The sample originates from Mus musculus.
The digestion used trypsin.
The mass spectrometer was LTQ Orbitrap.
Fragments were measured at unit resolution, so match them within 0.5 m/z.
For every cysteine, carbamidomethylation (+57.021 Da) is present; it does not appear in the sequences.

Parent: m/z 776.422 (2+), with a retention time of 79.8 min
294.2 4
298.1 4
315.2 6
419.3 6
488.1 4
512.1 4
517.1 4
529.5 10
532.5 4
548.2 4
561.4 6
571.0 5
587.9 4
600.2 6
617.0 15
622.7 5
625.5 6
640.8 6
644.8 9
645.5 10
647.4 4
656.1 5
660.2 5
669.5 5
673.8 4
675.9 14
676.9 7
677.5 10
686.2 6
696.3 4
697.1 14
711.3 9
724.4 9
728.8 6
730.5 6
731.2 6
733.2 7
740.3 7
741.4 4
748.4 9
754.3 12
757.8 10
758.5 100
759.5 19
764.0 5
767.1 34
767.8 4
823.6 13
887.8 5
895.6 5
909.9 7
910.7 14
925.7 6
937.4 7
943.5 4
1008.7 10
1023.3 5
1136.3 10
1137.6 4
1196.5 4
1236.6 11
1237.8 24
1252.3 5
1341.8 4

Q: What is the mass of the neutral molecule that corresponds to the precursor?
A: Take the m/z, subtract 1.00728, multiply what remains by 2, and you get 1550.829 Da.

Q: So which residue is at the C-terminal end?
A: The residue is lysine (K).

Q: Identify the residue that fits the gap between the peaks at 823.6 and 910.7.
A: The two peaks differ by 87.1; this matches serine (S), residue mass 87.0.

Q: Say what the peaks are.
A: 298.1 is b2-NH3, 315.2 is b2, 529.5 is b4, 625.5 is b5-NH3, 724.4 is y6, 767.1 is precursor-H2O²⁺, 823.6 is y7, 910.7 is y8, 925.7 is b8-H2O, 943.5 is b8, 1237.8 is y11

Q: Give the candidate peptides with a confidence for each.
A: WQTLLSVDDLVEK(+6) (very high)

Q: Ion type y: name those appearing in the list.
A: y6, y7, y8 and y11.